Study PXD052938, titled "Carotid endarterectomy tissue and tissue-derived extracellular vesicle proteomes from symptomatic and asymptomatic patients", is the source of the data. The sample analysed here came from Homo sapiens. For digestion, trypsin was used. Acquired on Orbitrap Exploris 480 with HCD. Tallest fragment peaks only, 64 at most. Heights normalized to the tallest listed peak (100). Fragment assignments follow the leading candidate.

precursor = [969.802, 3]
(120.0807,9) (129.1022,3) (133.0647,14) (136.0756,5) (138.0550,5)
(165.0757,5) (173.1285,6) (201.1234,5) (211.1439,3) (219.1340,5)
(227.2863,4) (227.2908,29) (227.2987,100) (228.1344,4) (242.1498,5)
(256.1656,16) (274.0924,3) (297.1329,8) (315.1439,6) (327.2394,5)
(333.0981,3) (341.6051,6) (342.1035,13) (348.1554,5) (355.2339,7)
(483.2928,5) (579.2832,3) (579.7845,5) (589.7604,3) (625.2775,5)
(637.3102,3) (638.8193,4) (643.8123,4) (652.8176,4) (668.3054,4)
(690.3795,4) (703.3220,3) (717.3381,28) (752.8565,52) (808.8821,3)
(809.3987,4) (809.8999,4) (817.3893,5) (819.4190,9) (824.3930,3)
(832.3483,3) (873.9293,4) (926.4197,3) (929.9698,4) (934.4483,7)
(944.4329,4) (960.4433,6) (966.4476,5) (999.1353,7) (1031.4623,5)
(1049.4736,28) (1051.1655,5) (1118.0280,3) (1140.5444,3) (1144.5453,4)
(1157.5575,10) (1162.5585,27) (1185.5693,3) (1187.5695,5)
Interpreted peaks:
* 219.1340 = y2
* 690.3795 = y6
* 819.4190 = y7
* 934.4483 = y8
* 1049.4736 = y9
* 1162.5585 = y10
* 256.1656 = b3
* 355.2339 = b4
* 483.2928 = b5
* 1157.5575 = b11
* 579.2832 = b11++
* 652.8176 = b12++
* 717.3381 = b13++
* 752.8565 = b14++
* 809.3987 = b15++
* 929.9698 = b17++
* 1187.5695 = b21++
* 201.1234 = y2-H2O
* 1031.4623 = y9-H2O
* 1144.5453 = y10-H2O
* 643.8123 = b12-H2O++
* 129.1022 = a2
* 327.2394 = a4
* 228.1344 = VQ internal
* 242.1498 = IQ internal
* 348.1554 = FEA internal
* 120.0807 = F immonium
* 136.0756 = Y immonium
* 809.8999 = b15++ M+1
Match: VGVVQYSHEGTFEAIQLDDERIDSLS, probability 0.99
Mods: none; Molecular formula: C126H195N33O46; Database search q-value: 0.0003; Measured neutral mass: 2906.384 Da; Specificity: one end was not made by the enzyme